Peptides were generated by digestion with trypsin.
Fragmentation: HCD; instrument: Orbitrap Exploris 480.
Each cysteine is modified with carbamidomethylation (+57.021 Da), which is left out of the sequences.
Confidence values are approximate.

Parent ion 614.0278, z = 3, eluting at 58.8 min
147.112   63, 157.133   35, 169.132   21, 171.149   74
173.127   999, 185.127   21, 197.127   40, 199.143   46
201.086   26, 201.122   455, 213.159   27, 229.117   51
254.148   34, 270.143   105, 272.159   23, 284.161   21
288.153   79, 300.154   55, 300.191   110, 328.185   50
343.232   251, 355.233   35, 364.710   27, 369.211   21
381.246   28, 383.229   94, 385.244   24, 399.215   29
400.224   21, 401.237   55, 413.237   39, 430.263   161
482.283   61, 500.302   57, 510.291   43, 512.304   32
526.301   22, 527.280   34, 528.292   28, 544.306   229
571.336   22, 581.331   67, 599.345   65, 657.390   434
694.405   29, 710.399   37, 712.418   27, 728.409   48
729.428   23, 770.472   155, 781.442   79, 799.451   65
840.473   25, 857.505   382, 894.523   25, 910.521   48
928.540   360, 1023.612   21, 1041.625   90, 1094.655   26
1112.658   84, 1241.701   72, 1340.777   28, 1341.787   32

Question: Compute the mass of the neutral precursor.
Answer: By the relation M = (m/z − 1.00728) × 3, M is 1839.062 Da.

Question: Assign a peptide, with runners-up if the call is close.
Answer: SLSIVVEALASLLNSPVK
Match confidence: near certain, 99%
Other possibilities: n/a

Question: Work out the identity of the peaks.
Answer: 147.11 y1; 157.13 int. AL-CO; 169.13 int. PV-CO; 171.15 int. VV-CO; 173.13 a2; 185.13 int. AL; 197.13 int. PV; 199.14 int. VV; 201.09 int. EA; 201.12 b2; 213.16 int. IV; 229.12 int. VE; 254.15 int. LAS-H2O; 270.14 b3-H2O; 272.16 int. LAS; 284.16 int. SPV; 288.15 b3; 300.15 int. VEA; 300.19 int. SIV; 328.19 int. VVE; 343.23 y3; 383.23 b4-H2O; 385.24 int. LASL; 401.24 b4; 413.24 y4-NH3; 430.26 y4; 500.30 b5; 527.28 y5-NH3; 544.31 y5; 657.39 y6; 710.40 b7-H2O; 728.41 b7; 770.47 y7; 781.44 b8-H2O; 799.45 b8; 840.47 y8-NH3; 857.51 y8; 894.52 b9-H2O; 928.54 y9; 1023.61 y10-H2O; 1041.63 y10; 1094.66 y11-H2O; 1112.66 y11; 1241.70 y12; 1340.78 y13; 1341.79 y13 13C

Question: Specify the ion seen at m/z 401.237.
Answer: m/z 401.237 represents b4, namely the first 4 residues (SLSI), charge 1+.

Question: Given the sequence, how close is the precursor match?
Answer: The computed m/z is 614.0312; the error is therefore -5.5 ppm.